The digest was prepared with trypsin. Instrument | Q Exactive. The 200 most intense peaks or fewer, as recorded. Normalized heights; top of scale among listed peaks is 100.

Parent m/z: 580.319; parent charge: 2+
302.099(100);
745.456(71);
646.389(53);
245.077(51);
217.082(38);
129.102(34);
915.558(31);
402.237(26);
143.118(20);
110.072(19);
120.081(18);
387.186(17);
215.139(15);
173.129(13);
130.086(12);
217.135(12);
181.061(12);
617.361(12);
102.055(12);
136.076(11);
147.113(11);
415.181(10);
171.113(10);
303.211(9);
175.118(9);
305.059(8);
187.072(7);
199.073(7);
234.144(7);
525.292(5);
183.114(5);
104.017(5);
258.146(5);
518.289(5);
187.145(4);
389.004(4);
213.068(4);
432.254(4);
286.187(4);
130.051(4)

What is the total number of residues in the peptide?
Residue count: 10.

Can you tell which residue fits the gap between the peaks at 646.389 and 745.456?
gap=99.067; residue=valine (V); residue mass=99.068

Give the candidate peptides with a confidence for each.
DEGIVTLERK 99%

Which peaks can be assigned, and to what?
102.055 immonium E
129.102 y1-H2O
130.086 y1-NH3
143.118 GI-CO internal
147.113 y1
171.113 GI internal
187.072 EG internal
187.145 TL-CO internal
215.139 TL internal
217.082 a2
245.077 b2
286.187 y2-NH3
302.099 b3
303.211 y2
387.186 a4
415.181 b4
432.254 y3
646.389 y5
745.456 y6
915.558 y8

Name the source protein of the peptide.
Sucrose-6-phosphate hydrolase (sacA, P07819), residues 399 to 408.